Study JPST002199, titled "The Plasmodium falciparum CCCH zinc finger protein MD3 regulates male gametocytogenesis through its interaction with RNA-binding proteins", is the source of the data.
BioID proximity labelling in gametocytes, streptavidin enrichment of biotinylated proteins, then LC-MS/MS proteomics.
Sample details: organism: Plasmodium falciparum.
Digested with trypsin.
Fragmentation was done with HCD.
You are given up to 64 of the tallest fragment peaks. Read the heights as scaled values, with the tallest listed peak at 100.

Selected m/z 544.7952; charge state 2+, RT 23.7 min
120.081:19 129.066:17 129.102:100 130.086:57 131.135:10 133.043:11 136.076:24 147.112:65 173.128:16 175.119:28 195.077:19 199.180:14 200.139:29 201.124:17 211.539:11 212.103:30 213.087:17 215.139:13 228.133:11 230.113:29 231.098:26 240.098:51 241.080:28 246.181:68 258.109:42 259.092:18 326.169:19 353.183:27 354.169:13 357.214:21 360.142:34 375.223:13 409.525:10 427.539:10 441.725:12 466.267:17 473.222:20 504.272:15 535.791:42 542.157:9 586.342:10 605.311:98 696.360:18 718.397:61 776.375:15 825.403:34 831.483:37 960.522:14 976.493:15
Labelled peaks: 129.102 -> y1-18 | 130.086 -> y1-17 | 147.112 -> y1 | 213.087 -> TE-18 internal | 215.139 -> IT internal | 230.113 -> a2 | 231.098 -> TE internal | 240.098 -> b2-18 | 241.080 -> b2-17 | 246.181 -> y2 | 258.109 -> b2 | 259.092 -> EE internal | 353.183 -> b3-18 | 354.169 -> b3-17 | 357.214 -> y3-18 | 360.142 -> TEE internal | 375.223 -> y3 | 466.267 -> b4-18 | 473.222 -> ITEE internal | 504.272 -> y4 | 535.791 -> parent-18^2 | 605.311 -> y5 | 696.360 -> b6-18 | 718.397 -> y6 | 825.403 -> b7-18 | 831.483 -> y7 | 960.522 -> y8
Best match: QEIITEEVK
Estimated confidence: secure, 99%
Formula: C47H81N11O18
Calculated mass: 1087.5761 Da
Error: -0.2 ppm
Cleavages seen: 8 of 8
Neutral mass: 1087.576 Da
Termini: one end was not made by the enzyme